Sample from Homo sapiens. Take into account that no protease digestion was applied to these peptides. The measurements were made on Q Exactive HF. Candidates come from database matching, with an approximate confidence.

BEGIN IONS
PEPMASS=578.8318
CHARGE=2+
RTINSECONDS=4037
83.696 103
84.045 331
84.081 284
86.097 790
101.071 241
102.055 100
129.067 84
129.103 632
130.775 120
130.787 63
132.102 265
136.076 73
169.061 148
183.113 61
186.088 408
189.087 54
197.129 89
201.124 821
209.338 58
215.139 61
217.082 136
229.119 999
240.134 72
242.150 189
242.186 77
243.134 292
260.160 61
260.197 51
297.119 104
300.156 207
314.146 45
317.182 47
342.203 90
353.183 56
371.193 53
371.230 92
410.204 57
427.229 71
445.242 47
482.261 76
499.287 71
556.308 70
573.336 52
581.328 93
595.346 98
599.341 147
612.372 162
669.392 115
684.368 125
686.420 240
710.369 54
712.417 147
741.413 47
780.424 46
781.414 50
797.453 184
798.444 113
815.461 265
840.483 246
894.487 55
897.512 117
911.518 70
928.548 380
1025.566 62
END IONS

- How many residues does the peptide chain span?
  The peptide is 10 residues long.

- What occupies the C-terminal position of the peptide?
  Leucine or isoleucine (L/I)

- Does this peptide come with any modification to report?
  No reportable modification.

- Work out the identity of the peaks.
  132.102 = y1 +L | 260.160 = y2 +Q | 317.182 = y3 +G | 445.242 = y4 +Q | 815.461 = y7 +KEL | 928.548 = y8 +I | 229.119 = b2 +VE | 342.203 = b3 +I | 599.341 = b5 +KE | 712.417 = b6 +L | 840.483 = b7 +Q | 897.512 = b8 +G | 1025.566 = b9 +Q | 242.150 = y2-H2O | 243.134 = y2-NH3 | 300.156 = y3-NH3 | 427.229 = y4-H2O | 797.453 = y7-H2O | 798.444 = y7-NH3 | 911.518 = y8-NH3 | 581.328 = b5-H2O | 201.124 = a2 | 186.088 = internal QG | 242.186 = internal IK | 314.146 = internal QGQ | 353.183 = internal ELQ-H2O | 371.193 = internal ELQ | 371.230 = internal EIK | 499.287 = internal KELQ | 84.045 = imm(E-H2O) | 84.081 = imm(K-NH3) | 86.097 = imm(L/I) | 101.071 = imm(Q) | 102.055 = imm(E)

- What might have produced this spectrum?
  1. VEIKELQGQL: 98%

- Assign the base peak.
  m/z 229.119, ion b2, the first 2 residues (VE), charge 1+.

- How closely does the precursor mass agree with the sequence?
  Theory gives m/z 578.8322; the error is then -0.8 ppm.